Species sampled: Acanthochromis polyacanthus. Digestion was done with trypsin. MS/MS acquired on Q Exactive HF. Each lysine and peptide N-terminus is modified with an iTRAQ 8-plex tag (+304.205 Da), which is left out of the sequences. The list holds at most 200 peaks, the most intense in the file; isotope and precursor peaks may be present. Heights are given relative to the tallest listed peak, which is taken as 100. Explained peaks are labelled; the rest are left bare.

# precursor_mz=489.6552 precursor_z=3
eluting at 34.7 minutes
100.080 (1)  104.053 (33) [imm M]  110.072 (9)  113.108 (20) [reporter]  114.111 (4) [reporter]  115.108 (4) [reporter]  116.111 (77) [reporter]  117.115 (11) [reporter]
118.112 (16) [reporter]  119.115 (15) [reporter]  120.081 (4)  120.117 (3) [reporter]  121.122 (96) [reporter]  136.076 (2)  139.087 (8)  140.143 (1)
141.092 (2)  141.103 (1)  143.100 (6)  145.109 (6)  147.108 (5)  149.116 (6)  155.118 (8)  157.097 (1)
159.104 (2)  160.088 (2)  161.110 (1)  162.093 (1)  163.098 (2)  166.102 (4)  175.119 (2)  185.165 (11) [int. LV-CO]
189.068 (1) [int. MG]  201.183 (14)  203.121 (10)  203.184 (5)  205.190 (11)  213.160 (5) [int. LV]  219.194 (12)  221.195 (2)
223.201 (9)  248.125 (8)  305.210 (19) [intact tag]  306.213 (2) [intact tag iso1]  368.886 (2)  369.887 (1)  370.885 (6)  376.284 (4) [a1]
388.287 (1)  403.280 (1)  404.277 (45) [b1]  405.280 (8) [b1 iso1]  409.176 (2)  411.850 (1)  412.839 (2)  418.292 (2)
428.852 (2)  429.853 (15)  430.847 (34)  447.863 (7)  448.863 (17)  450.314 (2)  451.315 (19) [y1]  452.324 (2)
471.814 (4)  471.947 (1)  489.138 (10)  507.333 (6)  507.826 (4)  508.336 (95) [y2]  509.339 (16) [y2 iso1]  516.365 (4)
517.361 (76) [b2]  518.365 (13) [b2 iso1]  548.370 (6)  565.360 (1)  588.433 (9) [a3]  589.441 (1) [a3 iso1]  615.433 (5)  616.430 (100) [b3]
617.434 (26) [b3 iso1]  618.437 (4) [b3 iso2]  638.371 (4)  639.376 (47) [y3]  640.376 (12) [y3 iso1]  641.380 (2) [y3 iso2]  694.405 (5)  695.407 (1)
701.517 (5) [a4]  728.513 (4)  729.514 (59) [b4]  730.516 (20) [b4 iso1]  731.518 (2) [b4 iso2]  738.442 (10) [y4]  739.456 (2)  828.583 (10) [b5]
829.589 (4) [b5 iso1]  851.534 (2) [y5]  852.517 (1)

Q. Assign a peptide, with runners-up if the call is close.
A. VLVLVMGK, probability 0.99

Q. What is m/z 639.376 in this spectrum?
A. The ion y3 accounts for m/z 639.376: the last 3 residues (MGK), charge 1+.

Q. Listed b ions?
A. b1, b2, b3, b4 and b5.

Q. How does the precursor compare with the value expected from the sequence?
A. Error in ppm: -5.3 (calculated m/z 489.6578).

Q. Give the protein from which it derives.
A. Profilin (A0A3Q1GJA8), residues 108 to 115 (other genes whose proteins hold it: 1).